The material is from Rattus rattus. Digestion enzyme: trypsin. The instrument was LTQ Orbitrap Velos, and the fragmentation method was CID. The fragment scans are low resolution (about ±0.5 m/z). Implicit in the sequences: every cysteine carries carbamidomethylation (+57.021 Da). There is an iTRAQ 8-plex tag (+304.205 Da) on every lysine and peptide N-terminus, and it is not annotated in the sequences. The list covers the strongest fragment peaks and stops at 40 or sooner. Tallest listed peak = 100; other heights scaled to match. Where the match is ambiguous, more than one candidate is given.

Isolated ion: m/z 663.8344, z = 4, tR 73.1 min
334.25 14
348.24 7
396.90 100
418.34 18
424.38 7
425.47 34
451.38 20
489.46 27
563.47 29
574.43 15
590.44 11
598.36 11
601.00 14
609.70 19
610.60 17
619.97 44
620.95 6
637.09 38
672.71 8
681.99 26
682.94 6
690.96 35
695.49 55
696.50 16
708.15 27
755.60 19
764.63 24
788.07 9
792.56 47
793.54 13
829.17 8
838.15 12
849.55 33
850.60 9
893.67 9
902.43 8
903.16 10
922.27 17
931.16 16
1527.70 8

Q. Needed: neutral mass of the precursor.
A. Applying (m/z − 1.00728) × 4 yields 2651.308 Da.

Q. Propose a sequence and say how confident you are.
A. LATGSDDNCAAFFEGPPFK (99%)

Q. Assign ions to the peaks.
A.
* 396.90 = y4 2+
* 695.49 = y3
* 792.56 = y4
* 619.97 = b9 2+
* 637.09 = y8 2+
* 690.96 = b11 2+
* 425.47 = y5 2+ or b6 2+
* 849.55 = y5 or b6
* 563.47 = y7 2+
* 708.15 = y10 2+
* 489.46 = b2
* 681.99 = b11-H2O 2+
* 764.63 = b12 2+
* 451.38 = y1
* 755.60 = b12-H2O 2+
* 418.34 = b1
* 931.16 = b15 2+
* 696.50 = y3 iso1
* 793.54 = y4 iso1
* 838.15 = b13 2+
* 598.36 = y2
* 590.44 = b3
* 893.67 = b14-H2O 2+ or y13-H2O 2+
* 788.07 = y11 2+
* 672.71 = y9 2+
* 829.17 = b13-H2O 2+
* 1527.70 = b12
* 348.24 = y3 2+

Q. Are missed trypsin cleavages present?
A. There are none.

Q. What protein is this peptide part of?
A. WD repeat-containing protein 1 (Wdr1, Q5RKI0, Rattus norvegicus), residues 162 to 180.

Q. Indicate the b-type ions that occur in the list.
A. b1, b2, b3, b9, b11, b12, b13 and b15.

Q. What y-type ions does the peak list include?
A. y1, y2, y3, y4, y7, y8, y9, y10 and y11.